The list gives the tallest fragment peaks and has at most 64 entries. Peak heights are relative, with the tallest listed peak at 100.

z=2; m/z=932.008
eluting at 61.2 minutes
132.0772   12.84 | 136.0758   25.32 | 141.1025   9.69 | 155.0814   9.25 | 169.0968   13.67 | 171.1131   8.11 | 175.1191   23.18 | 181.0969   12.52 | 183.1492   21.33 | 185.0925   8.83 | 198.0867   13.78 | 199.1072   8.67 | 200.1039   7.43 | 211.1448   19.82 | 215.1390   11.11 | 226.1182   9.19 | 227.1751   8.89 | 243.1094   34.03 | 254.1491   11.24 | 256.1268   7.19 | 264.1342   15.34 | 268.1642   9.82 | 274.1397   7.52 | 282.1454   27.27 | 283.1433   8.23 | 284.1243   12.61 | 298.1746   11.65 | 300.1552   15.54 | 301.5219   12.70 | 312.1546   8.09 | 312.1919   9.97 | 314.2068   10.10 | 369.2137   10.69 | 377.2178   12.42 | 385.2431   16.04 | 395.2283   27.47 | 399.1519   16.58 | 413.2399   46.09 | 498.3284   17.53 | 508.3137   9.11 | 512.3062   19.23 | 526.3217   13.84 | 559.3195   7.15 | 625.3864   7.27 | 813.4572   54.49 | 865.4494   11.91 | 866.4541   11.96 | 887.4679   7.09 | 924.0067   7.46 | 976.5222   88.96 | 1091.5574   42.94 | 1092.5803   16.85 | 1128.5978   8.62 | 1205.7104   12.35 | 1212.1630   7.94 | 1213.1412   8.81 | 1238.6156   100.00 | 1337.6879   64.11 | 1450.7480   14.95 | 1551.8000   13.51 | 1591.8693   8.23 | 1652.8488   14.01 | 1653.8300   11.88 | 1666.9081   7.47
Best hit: LPTTLVFDYPNATALAR, 0.99
Calculated monoisotopic mass: 1861.9938 Da
Intensity explained: 66%
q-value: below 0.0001
Observed mass: 1862.001 Da
Residues the ladder does not order: L1-P2, P10-A16
Matched peaks:
132.0772   12.84 ? | 136.0758   25.32 immonium Y | 141.1025   9.69 ? | 155.0814   9.25 ? | 169.0968   13.67 ? | 171.1131   8.11 PT-CO internal | 175.1191   23.18 y1 | 181.0969   12.52 PT-H2O internal | 183.1492   21.33 a2 | 185.0925   8.83 ? | 198.0867   13.78 ? | 199.1072   8.67 PT internal | 200.1039   7.43 ? | 211.1448   19.82 b2 | 215.1390   11.11 TL internal | 226.1182   9.19 ? | 227.1751   8.89 ? | 243.1094   34.03 ? | 254.1491   11.24 ? | 256.1268   7.19 ? | 264.1342   15.34 ? | 268.1642   9.82 ? | 274.1397   7.52 ? | 282.1454   27.27 PTT-H2O internal | 283.1433   8.23 ? | 284.1243   12.61 ? | 298.1746   11.65 ? | 300.1552   15.54 PTT internal | 301.5219   12.70 ? | 312.1546   8.09 ? | 312.1919   9.97 b3 | 314.2068   10.10 TLV internal | 369.2137   10.69 ? | 377.2178   12.42 ? | 385.2431   16.04 a4 | 395.2283   27.47 b4-H2O | 399.1519   16.58 ? | 413.2399   46.09 b4 | 498.3284   17.53 a5 | 508.3137   9.11 b5-H2O | 512.3062   19.23 PTTLV internal | 526.3217   13.84 b5 | 559.3195   7.15 ? | 625.3864   7.27 b6 | 813.4572   54.49 y8 | 865.4494   11.91 ? | 866.4541   11.96 y16-H2O^2+ | 887.4679   7.09 ? | 924.0067   7.46 ? | 976.5222   88.96 y9 | 1091.5574   42.94 y10 | 1092.5803   16.85 ? | 1128.5978   8.62 ? | 1205.7104   12.35 ? | 1212.1630   7.94 ? | 1213.1412   8.81 ? | 1238.6156   100.00 y11 | 1337.6879   64.11 y12 | 1450.7480   14.95 y13 | 1551.8000   13.51 y14 | 1591.8693   8.23 ? | 1652.8488   14.01 y15 | 1653.8300   11.88 ? | 1666.9081   7.47 ?

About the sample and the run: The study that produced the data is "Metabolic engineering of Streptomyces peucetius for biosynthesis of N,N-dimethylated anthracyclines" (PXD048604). Origin (species): Streptomyces peucetius subsp. caesius. The proteins underwent trypsin digestion. Precursors were fragmented using HCD; instrument: Q Exactive HF.